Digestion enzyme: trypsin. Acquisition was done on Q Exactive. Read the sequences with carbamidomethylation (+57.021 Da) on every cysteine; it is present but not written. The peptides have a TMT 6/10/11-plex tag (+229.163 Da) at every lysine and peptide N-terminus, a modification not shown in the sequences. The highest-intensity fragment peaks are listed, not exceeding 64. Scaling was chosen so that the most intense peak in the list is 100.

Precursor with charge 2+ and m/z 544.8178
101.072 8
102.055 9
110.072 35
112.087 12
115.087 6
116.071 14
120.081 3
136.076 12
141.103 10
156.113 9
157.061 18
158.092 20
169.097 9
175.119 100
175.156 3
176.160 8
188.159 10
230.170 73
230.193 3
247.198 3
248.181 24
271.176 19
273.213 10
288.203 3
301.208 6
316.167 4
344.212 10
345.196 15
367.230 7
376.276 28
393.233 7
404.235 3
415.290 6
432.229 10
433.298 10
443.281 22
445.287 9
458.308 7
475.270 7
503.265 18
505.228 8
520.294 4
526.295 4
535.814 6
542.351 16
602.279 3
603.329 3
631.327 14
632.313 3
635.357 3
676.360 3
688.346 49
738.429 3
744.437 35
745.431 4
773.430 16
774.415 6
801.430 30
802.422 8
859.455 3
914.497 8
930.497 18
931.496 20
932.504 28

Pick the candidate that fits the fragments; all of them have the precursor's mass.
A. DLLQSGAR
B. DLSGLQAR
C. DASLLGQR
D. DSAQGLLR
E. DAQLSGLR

D fits best.

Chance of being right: 0.99
Peak identities: {"175.12": "y1", "230.17": "whole tag", "688.35": "b5", "744.44": "y7", "801.43": "b6", "158.09": "y1-NH3", "271.18": "y2-NH3", "503.27": "b3", "773.43": "a6", "345.20": "b1", "631.33": "b4", "112.09": "imm. R-NH3", "432.23": "b2", "101.07": "imm. Q", "458.31": "y4", "475.27": "a3", "535.81": "p-H2O^2+", "288.20": "y2", "404.24": "a2", "603.33": "a4"}